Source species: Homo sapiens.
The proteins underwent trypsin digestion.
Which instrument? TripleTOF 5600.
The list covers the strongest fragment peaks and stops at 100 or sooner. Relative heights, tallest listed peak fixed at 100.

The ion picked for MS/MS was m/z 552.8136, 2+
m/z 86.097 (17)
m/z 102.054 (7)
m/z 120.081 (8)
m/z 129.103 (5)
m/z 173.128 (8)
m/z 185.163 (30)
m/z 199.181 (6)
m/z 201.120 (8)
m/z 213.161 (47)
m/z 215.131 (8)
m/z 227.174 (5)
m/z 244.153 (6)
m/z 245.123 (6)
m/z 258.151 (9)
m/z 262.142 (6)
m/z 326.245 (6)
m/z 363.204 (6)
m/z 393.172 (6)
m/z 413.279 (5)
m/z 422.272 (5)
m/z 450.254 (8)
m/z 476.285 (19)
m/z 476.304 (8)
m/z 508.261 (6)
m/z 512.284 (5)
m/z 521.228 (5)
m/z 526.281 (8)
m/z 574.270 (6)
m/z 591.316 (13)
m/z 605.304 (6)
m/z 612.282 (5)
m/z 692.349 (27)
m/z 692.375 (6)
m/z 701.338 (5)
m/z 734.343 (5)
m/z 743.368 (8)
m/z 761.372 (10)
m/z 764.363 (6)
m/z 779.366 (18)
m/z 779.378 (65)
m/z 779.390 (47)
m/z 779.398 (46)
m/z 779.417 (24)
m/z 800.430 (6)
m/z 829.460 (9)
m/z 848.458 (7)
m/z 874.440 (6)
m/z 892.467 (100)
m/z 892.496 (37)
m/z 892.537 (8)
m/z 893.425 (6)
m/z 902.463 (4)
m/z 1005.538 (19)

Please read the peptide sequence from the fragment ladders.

From precursor m/z 552.8136 and charge 2+, the neutral mass comes to 1103.613 Da.

Reading from the C-terminal end, the y series starts at water plus a proton (19.018):
y 363.204: +344.186 = a stretch of undetermined residues
y 476.285: +113.081 = L/I
y 591.316: +115.031 = D
y 692.349: +101.033 = T
y 779.390: +87.041 = S
y 892.467: +113.077 = L/I
y 1005.538: +113.071 = L/I
Taking the last y ion from MH+ leaves 99.08 = V

The b series is read from the N-terminus and starts from a proton (1.007):
b2 213.161: +212.154 = a gap that fits L/I + V (order open)
b3 326.245: +113.084 = L/I
b4 413.279: +87.034 = S

That gives VLLSTDL<gap 344.186>; these steps do not settle the rest. L = Leu or Ile.

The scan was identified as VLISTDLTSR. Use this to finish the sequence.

- TSR: calculated 344.181, observed 344.186
Total: 1103.619 Da calculated, 1103.613 Da from the precursor.

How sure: 0.99
Annotated peaks: y8 = 892.467; b2 = 213.161; y7 = 779.390; a2 = 185.163; y6 = 692.349; y4 = 476.285; y9 = 1005.538; Imm-L/I = 86.097; y5 = 591.316; y7-18 = 761.372; int. LI-28 = 199.181; y2-17 = 245.123; b3 = 326.245; y3 = 363.204; int. LI = 227.174; b4 = 413.279